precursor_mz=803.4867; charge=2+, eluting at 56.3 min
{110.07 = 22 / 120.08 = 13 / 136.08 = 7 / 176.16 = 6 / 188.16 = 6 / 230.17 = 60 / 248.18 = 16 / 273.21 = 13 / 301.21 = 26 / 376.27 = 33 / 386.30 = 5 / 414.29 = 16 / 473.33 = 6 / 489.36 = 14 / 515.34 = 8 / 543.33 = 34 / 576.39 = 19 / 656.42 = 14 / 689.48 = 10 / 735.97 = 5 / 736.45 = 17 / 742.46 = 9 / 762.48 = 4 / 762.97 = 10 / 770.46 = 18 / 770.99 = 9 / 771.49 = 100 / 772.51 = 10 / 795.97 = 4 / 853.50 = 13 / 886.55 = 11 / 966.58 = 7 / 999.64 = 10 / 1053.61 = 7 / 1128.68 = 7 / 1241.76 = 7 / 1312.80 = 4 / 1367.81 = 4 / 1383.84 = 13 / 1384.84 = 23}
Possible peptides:
- [TMT6plex]-ALELNM[Oxidation]LSLK[TMT6plex] (prob. 99%)
PTMs: a TMT 6/10/11-plex tag on the N-terminus, oxidation on M6 and a TMT 6/10/11-plex tag on K10; Elemental formula: C66[13C]8H130N14[15N]2O20S; Theoretical neutral mass: 1604.9577 Da; Explained intensity: 73%; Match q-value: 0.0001; From protein: Phosphoserine aminotransferase (PSAT1, Q9Y617); Position in protein: 324-333; Neutral mass: 1604.959 Da; Order taken from the database: none
Peak annotations: 230.17 whole tag | 273.21 a1+ | 301.21 b1+ | 376.27 y1+ | 386.30 a2+ | 414.29 b2+ | 489.36 y2+ | 515.34 a3+ | 543.33 b3+ | 576.39 y3+ | 656.42 b4+ | 689.48 y4+ | 742.46 a5+ | 770.46 b5+ | 771.49 precursor-CH4SO++ | 772.51 y5-CH4SO+ | 853.50 b6-CH4SO+ | 886.55 y6-CH4SO+ | 966.58 b7-CH4SO+ | 999.64 y7-CH4SO+ | 1053.61 b8-CH4SO+ | 1128.68 y8-CH4SO+ | 1241.76 y9-CH4SO+

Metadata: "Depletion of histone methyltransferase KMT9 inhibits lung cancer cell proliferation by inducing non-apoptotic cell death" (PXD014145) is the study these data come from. Sample species: Homo sapiens. Conditions of this sample: strain: A549; material: cells; time: 3 days after transfection; medium: DMEM with 10% fetal calf serum; mixed conditions: siControl and siKMT9alpha knock-down, 4 replicates each. The digestion used trypsin. Instrument = Q Exactive; fragmentation = HCD.